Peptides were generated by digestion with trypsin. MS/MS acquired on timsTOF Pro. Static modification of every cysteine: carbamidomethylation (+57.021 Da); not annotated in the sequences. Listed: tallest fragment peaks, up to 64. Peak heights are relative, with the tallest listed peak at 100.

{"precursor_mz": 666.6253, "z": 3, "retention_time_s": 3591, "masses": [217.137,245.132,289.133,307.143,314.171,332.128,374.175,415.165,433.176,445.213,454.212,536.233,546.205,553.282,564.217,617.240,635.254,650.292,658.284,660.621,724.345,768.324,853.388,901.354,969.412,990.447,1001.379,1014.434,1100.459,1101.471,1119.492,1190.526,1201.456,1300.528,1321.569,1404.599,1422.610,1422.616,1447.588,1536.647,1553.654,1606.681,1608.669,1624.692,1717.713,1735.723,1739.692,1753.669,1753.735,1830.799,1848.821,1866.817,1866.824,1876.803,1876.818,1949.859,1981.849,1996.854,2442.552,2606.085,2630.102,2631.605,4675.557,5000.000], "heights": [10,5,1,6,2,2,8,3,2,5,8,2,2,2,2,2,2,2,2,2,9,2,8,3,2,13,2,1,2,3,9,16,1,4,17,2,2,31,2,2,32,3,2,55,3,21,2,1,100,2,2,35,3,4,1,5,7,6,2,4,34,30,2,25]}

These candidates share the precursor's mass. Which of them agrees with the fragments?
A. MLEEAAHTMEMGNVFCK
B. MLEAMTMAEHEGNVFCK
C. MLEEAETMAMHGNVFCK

B. b and y ion matches: 10 for A, 17 for B and 9 for C.

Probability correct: 99%
Annotation:
  1753.735 y15
  1624.692 y14
  1866.817 y16
  1553.654 y13
  1422.616 y12
  1735.723 y15-H2O
  1321.569 y11
  1190.526 y10
  990.447 y8
  217.137 a2
  1119.492 y9
  724.345 y6
  853.388 y7
  454.212 y3
  374.175 b3
  307.143 y2
  245.132 b2
  445.213 b4
  1101.471 y9-H2O
  1606.681 y14-H2O
  433.176 internal EAMT
  553.282 y4
  314.171 internal LEA
  1848.821 y16-H2O
  768.324 y13-H2O++
  332.128 internal EAM
  660.621 precursor-H2O+++
  1404.599 y12-H2O
  650.292 y5-NH3
  289.133 y2-H2O